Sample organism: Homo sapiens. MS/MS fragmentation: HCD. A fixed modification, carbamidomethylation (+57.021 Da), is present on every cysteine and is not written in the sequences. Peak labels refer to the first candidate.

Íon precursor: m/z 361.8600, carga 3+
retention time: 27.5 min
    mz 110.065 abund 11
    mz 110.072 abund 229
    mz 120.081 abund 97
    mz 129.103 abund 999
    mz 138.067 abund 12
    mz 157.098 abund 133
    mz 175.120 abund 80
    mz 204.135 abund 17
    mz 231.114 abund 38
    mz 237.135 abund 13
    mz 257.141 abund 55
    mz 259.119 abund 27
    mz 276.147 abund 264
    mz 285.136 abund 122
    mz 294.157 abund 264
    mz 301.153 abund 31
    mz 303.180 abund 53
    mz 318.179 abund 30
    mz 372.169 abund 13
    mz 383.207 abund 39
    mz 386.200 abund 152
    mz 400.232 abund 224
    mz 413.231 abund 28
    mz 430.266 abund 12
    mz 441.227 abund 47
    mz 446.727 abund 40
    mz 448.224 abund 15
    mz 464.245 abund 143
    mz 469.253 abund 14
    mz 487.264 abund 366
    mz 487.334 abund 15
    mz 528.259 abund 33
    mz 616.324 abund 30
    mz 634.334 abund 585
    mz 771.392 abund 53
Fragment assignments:
* 175.120 = y1+ +R
* 303.180 = y3+ +GA
* 400.232 = y4+ +P
* 487.264 = y5+ +S
* 634.334 = y6+ +F
* 771.392 = y7+ +H
* 386.200 = y7++
* 464.245 = y9++ +GV
* 157.098 = b2+ +GV
* 383.207 = y4-NH3+
* 469.253 = y5-H2O+
* 616.324 = y6-H2O+
* 129.103 = a2+
* 237.135 = internal VH
* 257.141 = internal HF-CO
* 285.136 = internal HF
* 294.157 = internal GVH
* 372.169 = internal HFS
* 441.227 = internal GVHF
* 110.072 = Imm-H
* 120.081 = Imm-F
Call: GVGVHFSPGAR
Probability: 0.90
Error: -3.6 ppm; Explained intensity: 87%; Bonds covered: 7 of 10; From protein: Ephrin type-A receptor 1 (EPHA1, P21709); Residues: 387-397; Neutral mass: 1082.558 Da; Order taken from the database: G1-V2, G3-V4, G9-A10